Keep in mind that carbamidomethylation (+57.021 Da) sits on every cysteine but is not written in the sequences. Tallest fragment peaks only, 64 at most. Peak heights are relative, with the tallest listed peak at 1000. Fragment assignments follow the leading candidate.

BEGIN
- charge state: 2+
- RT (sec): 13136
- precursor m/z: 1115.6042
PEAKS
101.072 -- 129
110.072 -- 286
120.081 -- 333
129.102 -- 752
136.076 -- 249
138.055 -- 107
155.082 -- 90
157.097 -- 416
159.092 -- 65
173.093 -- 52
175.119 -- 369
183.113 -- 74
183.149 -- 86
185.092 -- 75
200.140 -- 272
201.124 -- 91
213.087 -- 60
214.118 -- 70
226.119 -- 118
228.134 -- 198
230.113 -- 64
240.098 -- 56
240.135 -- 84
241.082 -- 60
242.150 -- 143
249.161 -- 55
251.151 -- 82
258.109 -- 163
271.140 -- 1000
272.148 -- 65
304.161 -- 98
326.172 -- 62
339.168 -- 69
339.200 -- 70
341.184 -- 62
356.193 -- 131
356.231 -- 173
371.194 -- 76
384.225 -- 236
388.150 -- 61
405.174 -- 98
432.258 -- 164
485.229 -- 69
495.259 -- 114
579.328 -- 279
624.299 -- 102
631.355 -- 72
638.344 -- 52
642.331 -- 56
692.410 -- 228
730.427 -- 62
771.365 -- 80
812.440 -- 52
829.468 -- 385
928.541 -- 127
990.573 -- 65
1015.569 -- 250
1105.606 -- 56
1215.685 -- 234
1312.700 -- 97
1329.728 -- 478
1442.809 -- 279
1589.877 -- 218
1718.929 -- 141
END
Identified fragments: y1 = 175.119 | y2 = 304.161 | y3 = 432.258 | y4 = 579.328 | y5 = 692.410 | y6 = 829.468 | y7 = 928.541 | y8 = 1015.569 | y10 = 1215.685 | y11 = 1329.728 | y12 = 1442.809 | y13 = 1589.877 | y14 = 1718.929 | b2 = 157.097 | b3 = 271.140 | b4 = 384.225 | y6-NH3 = 812.440 | y11-NH3 = 1312.700 | b5-NH3 = 495.259 | b6-NH3 = 624.299 | b7-NH3 = 771.365 | a2 = 129.102 | a4 = 356.231 | internal VT-H2O = 183.113 | internal NL-CO = 200.140 | internal VT = 201.124 | internal VN = 214.118 | internal NL = 228.134 | internal QE-CO = 230.113 | internal QE-H2O = 240.098 | internal LQ = 242.150 | internal HL = 251.151 | internal QE = 258.109 | internal NLQ = 356.193 | internal LQE = 371.194 | imm(Q) = 101.072 | imm(H) = 110.072 | imm(F) = 120.081
Top candidate: GVNLQEFLNVTSVHLFKER - 99%
Formula: C101H160N28O29 | Theoretical neutral mass: 2229.1906 Da | Mass error: +1.5 ppm | Matched intensity: 81% | Cleavages seen: 16 of 18 | From protein: Coagulation factor XIII A chain (F13A1, P00488) | Observed mass: 2229.194 Da

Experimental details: This sample is of Homo sapiens origin. Conditions of this sample: material: peripheral blood mononuclear cells; treatment: untreated control; extract: cytoplasmic proteins; method: LC-MS/MS, Q Exactive. Digestion enzyme: trypsin. The fragmentation method was HCD.